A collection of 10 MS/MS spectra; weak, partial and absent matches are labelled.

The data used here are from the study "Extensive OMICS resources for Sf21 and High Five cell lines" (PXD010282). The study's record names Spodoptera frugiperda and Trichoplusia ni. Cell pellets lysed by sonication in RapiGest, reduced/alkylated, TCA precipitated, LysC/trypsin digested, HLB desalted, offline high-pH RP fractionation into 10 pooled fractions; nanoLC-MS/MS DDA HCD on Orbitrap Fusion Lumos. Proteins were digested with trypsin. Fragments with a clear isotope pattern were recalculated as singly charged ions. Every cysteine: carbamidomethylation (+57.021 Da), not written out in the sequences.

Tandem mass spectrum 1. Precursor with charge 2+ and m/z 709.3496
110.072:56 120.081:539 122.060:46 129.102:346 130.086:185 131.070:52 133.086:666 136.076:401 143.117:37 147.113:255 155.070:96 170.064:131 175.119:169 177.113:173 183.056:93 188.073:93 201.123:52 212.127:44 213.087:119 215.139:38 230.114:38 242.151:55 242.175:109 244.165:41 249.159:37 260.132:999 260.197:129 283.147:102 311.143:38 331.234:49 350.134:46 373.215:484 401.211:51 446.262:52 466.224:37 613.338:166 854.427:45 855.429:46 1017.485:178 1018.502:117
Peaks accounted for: nothing assigned
What it could be: unassigned

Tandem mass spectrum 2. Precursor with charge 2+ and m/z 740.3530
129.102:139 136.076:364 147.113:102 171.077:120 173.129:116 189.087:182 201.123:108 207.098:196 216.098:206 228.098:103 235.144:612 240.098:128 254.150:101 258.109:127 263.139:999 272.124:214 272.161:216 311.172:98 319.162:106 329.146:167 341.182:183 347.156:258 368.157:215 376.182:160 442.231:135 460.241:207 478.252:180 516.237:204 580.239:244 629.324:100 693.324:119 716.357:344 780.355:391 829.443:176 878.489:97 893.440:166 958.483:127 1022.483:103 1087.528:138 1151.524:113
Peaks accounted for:
y1	147.113
y8	893.440
y9	1022.483
y10	1151.524
b2	201.123
y1-H2O	129.102
y8-CH4SO	829.443
y9-CH4SO	958.483
y10-CH4SO	1087.528
b3-H2O	311.172
a2	173.129
What it could be:
#1 ISQEEADKM[+15.9949]VDAK [90%]
Formula: C60H102N16O25S | Calculated mass: 1478.6923 Da

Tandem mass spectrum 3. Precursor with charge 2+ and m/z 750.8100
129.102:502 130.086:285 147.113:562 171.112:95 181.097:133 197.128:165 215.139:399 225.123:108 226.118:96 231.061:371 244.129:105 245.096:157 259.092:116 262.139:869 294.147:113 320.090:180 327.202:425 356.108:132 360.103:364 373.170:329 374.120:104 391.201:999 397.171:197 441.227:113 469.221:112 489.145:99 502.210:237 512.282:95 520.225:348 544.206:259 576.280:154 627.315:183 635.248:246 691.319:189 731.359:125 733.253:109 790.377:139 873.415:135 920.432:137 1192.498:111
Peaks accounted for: nothing assigned
What it could be: unidentified

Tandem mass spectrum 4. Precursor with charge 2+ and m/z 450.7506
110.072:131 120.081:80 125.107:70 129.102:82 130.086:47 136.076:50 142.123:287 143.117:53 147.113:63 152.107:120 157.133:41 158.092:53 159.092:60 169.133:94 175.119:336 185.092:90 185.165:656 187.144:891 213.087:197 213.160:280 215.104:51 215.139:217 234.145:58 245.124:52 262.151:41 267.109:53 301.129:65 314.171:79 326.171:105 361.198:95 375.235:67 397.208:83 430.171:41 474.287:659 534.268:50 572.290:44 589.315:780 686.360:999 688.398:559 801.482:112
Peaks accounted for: nothing assigned
What it could be: no peptide assigned

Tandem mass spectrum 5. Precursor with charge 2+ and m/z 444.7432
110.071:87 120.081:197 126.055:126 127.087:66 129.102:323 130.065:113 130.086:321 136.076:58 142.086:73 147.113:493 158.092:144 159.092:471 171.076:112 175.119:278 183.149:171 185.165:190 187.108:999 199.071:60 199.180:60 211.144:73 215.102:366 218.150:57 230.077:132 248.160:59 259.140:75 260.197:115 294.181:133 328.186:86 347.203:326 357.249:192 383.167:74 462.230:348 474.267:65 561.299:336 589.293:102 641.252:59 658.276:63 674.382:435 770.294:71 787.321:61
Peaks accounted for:
y1	175.119
y3	347.203
y4	462.230
y5	561.299
y6	674.382
b2	215.102
b3	328.186
y1-NH3	158.092
y2-NH3	259.140
a2	187.108
What it could be:
#1 DVLVDATR [90%]
Formula: C37H65N11O14 | Calculated mass: 887.4712 Da

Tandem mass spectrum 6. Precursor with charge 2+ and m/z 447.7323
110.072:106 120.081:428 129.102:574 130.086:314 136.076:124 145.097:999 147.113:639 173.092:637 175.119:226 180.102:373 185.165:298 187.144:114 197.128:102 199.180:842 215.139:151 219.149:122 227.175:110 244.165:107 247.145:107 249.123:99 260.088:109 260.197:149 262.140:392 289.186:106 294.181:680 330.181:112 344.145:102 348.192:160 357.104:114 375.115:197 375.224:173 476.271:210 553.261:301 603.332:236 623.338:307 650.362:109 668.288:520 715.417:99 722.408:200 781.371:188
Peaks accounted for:
y1	147.113
y2	294.181
y5	553.261
y6	668.288
y7	781.371
b2	227.175
y1-H2O	129.102
y1-NH3	130.086
a2	199.180
int(DGS)	260.088
int(DGSD)	375.115
F immonium	120.081
What it could be:
#1 LLDGSDFK [90%]
Formula: C40H63N9O14 | Calculated mass: 893.4494 Da

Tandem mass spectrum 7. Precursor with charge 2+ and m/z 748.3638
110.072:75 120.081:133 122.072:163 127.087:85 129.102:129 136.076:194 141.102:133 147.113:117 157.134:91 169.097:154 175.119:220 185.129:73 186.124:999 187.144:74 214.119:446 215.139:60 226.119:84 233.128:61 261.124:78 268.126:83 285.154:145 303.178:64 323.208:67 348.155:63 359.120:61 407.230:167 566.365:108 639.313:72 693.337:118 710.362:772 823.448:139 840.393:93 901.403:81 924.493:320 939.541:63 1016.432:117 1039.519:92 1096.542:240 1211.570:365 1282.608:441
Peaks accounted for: nothing assigned
What it could be: not identified

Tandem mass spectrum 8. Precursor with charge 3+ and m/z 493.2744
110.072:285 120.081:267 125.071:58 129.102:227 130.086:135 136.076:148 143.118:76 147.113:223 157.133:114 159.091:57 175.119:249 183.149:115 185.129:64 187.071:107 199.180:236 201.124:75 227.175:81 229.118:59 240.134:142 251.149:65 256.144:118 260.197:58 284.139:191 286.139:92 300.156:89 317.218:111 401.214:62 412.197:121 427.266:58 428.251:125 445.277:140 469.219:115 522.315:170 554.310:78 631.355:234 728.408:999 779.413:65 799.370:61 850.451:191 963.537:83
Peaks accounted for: nothing assigned
What it could be: none found

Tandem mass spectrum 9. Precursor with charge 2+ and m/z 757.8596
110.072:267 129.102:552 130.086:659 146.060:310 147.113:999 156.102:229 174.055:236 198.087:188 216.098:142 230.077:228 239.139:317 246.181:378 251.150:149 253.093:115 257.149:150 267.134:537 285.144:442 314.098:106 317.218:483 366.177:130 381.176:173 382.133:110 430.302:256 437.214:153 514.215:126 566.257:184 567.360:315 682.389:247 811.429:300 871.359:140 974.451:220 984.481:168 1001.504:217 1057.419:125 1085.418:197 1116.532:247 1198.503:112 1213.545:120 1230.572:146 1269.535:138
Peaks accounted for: nothing assigned
What it could be: not identified

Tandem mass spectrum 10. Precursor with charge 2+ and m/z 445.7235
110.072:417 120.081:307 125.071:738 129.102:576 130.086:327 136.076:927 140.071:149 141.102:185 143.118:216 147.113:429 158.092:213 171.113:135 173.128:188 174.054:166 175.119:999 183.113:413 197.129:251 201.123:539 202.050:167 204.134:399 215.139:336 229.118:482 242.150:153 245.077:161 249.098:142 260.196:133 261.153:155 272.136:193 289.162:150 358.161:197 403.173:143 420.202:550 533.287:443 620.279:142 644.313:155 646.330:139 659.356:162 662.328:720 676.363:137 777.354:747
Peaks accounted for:
y1	175.119
y2	289.162
y3	420.202
y4	533.287
y5	662.328
y6	777.354
b2	229.118
b3	358.161
y1-NH3	158.092
y2-NH3	272.136
y3-NH3	403.173
y5-H2O	644.313
a2	201.123
int(DE)	245.077
What it could be:
#1 LDEIMNR [98%]
Formula: C36H63N11O13S | Calculated mass: 889.4328 Da